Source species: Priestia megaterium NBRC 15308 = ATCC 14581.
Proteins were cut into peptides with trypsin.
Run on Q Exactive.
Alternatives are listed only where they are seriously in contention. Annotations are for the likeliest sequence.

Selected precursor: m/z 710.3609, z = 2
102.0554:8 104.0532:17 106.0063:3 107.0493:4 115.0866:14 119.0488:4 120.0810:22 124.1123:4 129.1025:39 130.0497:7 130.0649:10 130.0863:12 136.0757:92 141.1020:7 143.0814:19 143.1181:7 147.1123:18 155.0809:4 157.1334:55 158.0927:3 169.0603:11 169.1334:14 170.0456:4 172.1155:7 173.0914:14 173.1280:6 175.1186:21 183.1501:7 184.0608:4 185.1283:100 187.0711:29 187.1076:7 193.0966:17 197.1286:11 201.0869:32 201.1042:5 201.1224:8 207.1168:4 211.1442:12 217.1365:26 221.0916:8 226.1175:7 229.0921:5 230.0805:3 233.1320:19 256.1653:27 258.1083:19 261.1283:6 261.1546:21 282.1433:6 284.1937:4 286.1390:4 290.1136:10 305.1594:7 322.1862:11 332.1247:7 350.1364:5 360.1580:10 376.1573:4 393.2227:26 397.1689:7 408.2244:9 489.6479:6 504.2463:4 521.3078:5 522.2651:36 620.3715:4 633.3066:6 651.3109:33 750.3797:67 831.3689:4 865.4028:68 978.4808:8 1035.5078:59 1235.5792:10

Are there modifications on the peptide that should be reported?
No reportable modification.

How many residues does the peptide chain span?
The peptide is 13 residues long.

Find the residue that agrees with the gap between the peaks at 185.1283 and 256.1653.
The two peaks differ by 71.0370; this matches alanine (A), residue mass 71.0371.

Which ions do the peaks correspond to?
y1 (175.1186); y2 (322.1862); y3 (393.2227); y4 (522.2651); y5 (651.3109); y6 (750.3797); y7 (865.4028); y8 (978.4808); y9 (1035.5078); y11 (1235.5792); b2 (185.1283); b3 (256.1653); y1-17 (158.0927); y2-17 (305.1594); a2 (157.1334); internal AA-28 (115.0866); internal AA (143.0814); internal EG-18 (169.0603); internal AE-28 (173.0914); internal EG (187.0711); internal AE (201.0869); internal AEG (258.1083); internal GLD (286.1390); immonium E (102.0554); immonium F (120.0810)

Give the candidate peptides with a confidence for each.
{"IAAEGLDVEEAFR": 0.99}

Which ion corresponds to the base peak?
Ion: b2. m/z: 185.1283. Corresponds to the first 2 residues (IA), charge 1+.

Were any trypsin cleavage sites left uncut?
No.

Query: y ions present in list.
y1, y2, y3, y4, y5, y6, y7, y8, y9 and y11.

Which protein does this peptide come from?
Glutamine--fructose-6-phosphate aminotransferase [isomerizing] (glmS, A0A0B6ABH9), residues 134 to 146.